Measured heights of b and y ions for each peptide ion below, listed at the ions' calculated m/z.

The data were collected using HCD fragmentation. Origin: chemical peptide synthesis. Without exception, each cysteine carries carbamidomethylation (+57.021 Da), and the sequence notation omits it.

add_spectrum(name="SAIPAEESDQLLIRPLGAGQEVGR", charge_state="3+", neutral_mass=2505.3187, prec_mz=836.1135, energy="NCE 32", data=[(159.076, 11, "b2"), (175.119, 2, "y1"), (272.160, 7, "b3"), (331.209, 5, "y3"), (570.318, 11, "y11^2+"), (626.860, 8, "y12^2+"), (645.331, 1, "y6"), (683.402, 12, "y13^2+"), (739.944, 6, "y14^2+"), (773.390, 2, "y8"), (803.973, 32, "y15^2+"), (861.487, 10, "y16^2+"), (905.003, 30, "y17^2+"), (969.524, 26, "y18^2+"), (983.527, 10, "y10"), (1034.045, 40, "y19^2+"), (1069.564, 39, "y20^2+"), (1118.090, 100, "y21^2+")])

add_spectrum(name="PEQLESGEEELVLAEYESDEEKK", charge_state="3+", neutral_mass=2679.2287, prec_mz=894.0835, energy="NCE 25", data=[(147.113, 13, "y1"), (227.103, 51, "b2"), (275.208, 12, "y2"), (355.161, 56, "b3"), (468.245, 31, "b4"), (514.233, 6, "y8^2+"), (533.293, 13, "y4"), (578.754, 6, "y9^2+"), (597.288, 46, "b5"), (614.272, 22, "y10^2+"), (648.320, 7, "y5"), (670.814, 69, "y11^2+"), (684.320, 14, "b6"), (720.349, 10, "y12^2+"), (735.352, 23, "y6"), (776.891, 9, "y13^2+"), (841.412, 14, "y14^2+"), (864.395, 31, "y7"), (870.384, 17, "b8"), (905.933, 4, "y15^2+"), (998.965, 26, "y17^2+"), (1027.458, 45, "y8"), (1042.481, 61, "y18^2+"), (1107.003, 47, "y19^2+"), (1128.469, 49, "b10"), (1156.500, 46, "y9"), (1163.545, 47, "y20^2+"), (1227.538, 100, "y10"), (1241.553, 42, "b11"), (1292.095, 16, "y22^2+"), (1340.622, 72, "y11"), (1439.690, 17, "y12"), (1453.706, 7, "b13"), (1524.743, 5, "b14")])

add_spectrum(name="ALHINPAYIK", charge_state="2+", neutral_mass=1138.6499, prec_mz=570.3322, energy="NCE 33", data=[(147.113, 34, "y1"), (185.128, 2, "b2"), (260.197, 20, "y2"), (322.187, 76, "b3"), (323.687, 10, "b6^2+"), (359.206, 6, "b7^2+"), (423.260, 14, "y3"), (435.271, 15, "b4"), (440.737, 6, "b8^2+"), (478.272, 100, "y8^2+"), (534.814, 6, "y9^2+"), (549.314, 25, "b5"), (591.350, 36, "y5"), (705.393, 39, "y6"), (717.404, 23, "b7"), (818.477, 48, "y7"), (880.468, 28, "b8"), (955.536, 15, "y8"), (993.552, 3, "b9")])

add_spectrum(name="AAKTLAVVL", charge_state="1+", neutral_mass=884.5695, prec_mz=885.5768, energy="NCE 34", data=[(271.176, 12, "b3"), (372.224, 17, "b4"), (485.308, 25, "b5"), (556.345, 56, "b6"), (655.414, 100, "b7"), (754.482, 60, "b8")])